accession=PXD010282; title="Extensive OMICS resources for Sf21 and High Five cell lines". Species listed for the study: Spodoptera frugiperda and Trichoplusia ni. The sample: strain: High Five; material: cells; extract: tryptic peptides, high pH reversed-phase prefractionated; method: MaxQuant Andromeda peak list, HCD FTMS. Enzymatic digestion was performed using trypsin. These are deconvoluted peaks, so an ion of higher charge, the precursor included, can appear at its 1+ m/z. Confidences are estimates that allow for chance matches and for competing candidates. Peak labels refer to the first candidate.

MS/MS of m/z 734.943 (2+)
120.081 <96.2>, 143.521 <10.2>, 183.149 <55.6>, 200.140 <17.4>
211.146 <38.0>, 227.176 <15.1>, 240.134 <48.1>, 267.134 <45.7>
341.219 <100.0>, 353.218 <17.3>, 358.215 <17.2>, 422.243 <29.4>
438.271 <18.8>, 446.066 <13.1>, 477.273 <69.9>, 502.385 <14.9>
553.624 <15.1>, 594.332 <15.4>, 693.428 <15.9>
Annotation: 120.081 imm(F) | 183.149 internal IP-28 | 211.146 internal IP | 227.176 b2 | 240.134 internal PAA | 267.134 y2 | 341.219 b3 | 353.218 internal IPAA | 358.215 internal PLF | 438.271 internal LNIP | 477.273 y4 | 693.428 b7
Leading candidate: ILNIPAAISVPLFT
Est. probability: 85%
Formula: C71H117N15O18; Bond coverage: 5 of 13; Precursor neutral mass: 1467.871 Da; Specificity: one end was not made by the enzyme; Order not fixed by the main ion series: I4-A7, I8-V10, P11-L12, F13-T14